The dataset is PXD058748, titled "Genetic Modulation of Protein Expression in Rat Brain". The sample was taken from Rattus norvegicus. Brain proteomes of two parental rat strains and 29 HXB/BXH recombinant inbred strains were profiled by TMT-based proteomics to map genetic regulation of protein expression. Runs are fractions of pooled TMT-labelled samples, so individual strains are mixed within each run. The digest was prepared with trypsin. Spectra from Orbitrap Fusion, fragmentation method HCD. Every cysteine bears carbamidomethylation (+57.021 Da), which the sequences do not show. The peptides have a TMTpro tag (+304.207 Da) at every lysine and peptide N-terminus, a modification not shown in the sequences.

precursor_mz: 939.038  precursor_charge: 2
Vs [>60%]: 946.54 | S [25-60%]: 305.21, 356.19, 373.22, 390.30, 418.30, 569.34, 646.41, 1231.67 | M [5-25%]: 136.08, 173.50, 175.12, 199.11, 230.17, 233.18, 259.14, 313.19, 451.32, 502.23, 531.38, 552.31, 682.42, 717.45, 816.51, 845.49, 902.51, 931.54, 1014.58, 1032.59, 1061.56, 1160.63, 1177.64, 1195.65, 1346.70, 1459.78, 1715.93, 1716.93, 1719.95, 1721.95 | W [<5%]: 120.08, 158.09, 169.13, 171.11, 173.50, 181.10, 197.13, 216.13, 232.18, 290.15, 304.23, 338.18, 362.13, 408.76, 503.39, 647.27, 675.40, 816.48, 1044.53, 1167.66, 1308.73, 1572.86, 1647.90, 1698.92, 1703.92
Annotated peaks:
136.08 immonium Y
158.09 y1-NH3
169.13 internal PV-CO
171.11 internal AV
175.12 y1
181.10 internal PT-H2O
197.13 internal PV
199.11 internal PT
259.14 y2-NH3
305.21 tag ion
356.19 y3-NH3
373.22 y3
390.30 a1
418.30 b1
503.39 a2
531.38 b2
552.31 y5-NH3
569.34 y5
646.41 b3
682.42 y6
717.45 b4
816.51 b5
845.49 y7
931.54 b6
946.54 y8
1014.58 b7-H2O
1032.59 b7
1044.53 y9-NH3
1061.56 y9
1160.63 y10
1167.66 a8
1177.64 b8-H2O
1195.65 b8
1231.67 y11
1308.73 b9
1346.70 y12
1459.78 y13
Potential peptides:
1. LLDAVDTYIPVPTR | 0.99
Modified residues: only the fixed ones | Formula: C80[13C]7H142N18[15N]2O25 | Calculated monoisotopic mass: 1876.0631 Da | Share of listed intensity explained: 78% | Backbone bonds with an ion: 11 of 13 | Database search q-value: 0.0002 | Neutral mass: 1876.061 Da | Order taken from the database: P10-V11, P12-T13